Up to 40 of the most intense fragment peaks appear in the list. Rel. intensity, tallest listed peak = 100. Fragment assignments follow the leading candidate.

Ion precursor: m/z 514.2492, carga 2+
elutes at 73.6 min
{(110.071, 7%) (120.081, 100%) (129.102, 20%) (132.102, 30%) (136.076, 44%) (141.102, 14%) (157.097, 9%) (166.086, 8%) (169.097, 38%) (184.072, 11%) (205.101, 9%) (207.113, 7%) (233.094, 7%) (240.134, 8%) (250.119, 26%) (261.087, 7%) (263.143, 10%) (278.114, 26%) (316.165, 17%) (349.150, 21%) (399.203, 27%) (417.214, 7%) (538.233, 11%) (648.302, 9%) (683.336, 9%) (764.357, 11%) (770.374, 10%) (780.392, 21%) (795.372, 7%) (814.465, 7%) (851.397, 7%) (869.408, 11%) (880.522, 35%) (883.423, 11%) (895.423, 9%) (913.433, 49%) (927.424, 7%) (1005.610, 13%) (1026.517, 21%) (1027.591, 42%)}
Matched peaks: 132.102 y(1) | 263.143 y(2) | 278.114 b(2) | 349.150 b(3) | 261.087 b(2)-NH3 | 250.119 a(2) | 141.102 int(AP-CO) | 169.097 int(AP) | 205.101 int(TM-CO) | 233.094 int(TM) | 240.134 int(APA) | 316.165 int(PAF) | 417.214 int(PAFT) | 120.081 immonium F | 136.076 immonium Y
Peptide: NYAPAFTML (99%)
Elemental formula: C48H70N10O13S; Matched intensity: 49%; Backbone bonds with an ion: 4 of 8; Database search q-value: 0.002; From protein: Superkiller complex protein 3 (SKIC3, Q6PGP7); Order taken from the database: N1-Y2, P4-T7

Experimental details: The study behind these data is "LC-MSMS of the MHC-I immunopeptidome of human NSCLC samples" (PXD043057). Material from Homo sapiens was analysed. The sample: material: lung tumor tissue; clinical group: non-small cell lung carcinoma; extract: MHC class I immunoprecipitation (W6/32), eluted peptides. There was no protease digestion in this experiment. Measurements were performed with orbitrap as the instrument.